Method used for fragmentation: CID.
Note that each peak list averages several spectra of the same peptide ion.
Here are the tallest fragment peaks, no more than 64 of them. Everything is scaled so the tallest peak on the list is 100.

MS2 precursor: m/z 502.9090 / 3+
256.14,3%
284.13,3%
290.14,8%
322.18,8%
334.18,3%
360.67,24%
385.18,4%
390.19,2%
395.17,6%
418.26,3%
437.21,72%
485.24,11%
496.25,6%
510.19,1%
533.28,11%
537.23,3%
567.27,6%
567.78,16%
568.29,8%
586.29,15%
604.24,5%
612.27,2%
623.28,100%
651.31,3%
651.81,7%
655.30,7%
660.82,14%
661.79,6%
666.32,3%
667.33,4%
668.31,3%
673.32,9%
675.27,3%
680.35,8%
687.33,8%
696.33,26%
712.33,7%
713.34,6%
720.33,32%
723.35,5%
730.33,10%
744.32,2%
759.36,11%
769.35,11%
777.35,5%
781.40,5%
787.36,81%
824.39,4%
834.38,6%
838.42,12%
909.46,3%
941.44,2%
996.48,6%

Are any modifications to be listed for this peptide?
No, none.

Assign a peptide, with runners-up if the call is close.
AIHYTSGGPWFDR
Estimated probability: 99%

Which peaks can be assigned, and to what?
PW-CO internal: 256.14
PW internal: 284.13
y2+: 290.14
b3+: 322.18
y5++: 360.67
b8-H2O++: 385.18
y3+: 437.21
b4+: 485.24
b5-H2O+: 568.29
b5+: 586.29
y4+: 623.28
b6-H2O+: 655.30
y11++: 661.79
b6+: 673.32
b7-H2O+: 712.33
b7-H2O+ iso1: 713.34
y5+: 720.33
b7+: 730.33
a8+: 759.36
b8-H2O+: 769.35
y6+: 777.35
b8+: 787.36
y7+: 834.38

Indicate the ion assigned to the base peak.
m/z 623.28 represents y4+, namely the last 4 residues (WFDR), charge 1+.

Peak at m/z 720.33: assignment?
The peak at m/z 720.33 is the ion y5+, which here means the last 5 residues (PWFDR), charge 1+.

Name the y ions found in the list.
y2, y3, y4, y5, y6, y7 and y11.